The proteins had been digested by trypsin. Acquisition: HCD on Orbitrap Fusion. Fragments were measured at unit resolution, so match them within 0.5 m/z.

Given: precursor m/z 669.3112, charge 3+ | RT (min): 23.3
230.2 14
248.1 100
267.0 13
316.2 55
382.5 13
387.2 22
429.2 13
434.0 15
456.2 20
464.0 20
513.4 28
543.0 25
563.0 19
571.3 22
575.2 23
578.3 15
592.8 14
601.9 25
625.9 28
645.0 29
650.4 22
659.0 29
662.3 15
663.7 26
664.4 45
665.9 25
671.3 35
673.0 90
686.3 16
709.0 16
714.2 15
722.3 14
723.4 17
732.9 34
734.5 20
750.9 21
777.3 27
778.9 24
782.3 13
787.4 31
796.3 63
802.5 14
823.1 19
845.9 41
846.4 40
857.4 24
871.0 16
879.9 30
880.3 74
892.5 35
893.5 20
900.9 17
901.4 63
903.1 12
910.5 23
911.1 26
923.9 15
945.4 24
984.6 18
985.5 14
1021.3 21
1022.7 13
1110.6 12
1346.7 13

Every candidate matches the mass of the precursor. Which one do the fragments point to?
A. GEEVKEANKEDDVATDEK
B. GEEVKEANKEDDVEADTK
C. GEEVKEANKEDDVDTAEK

GEEVKEANKEDDVEADTK, choice B. Totals of matched b and y ions: 16 for A, 19 for B and 16 for C.

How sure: firm, 99%
Labelled peaks: 230.2 is y2-H2O, 248.1 is y2, 316.2 is b3, 429.2 is b8^2+, 434.0 is y4, 563.0 is y5, 575.2 is y10^2+, 650.4 is y17^3+, 662.3 is y6, 673.0 is b12^2+, 722.3 is b13^2+, 777.3 is y7, 796.3 is y14^2+, 845.9 is y15^2+, 857.4 is b8, 871.0 is b16-H2O^2+, 880.3 is b16^2+, 892.5 is y8, 893.5 is y8 13C, 910.5 is y16^2+, 1021.3 is y9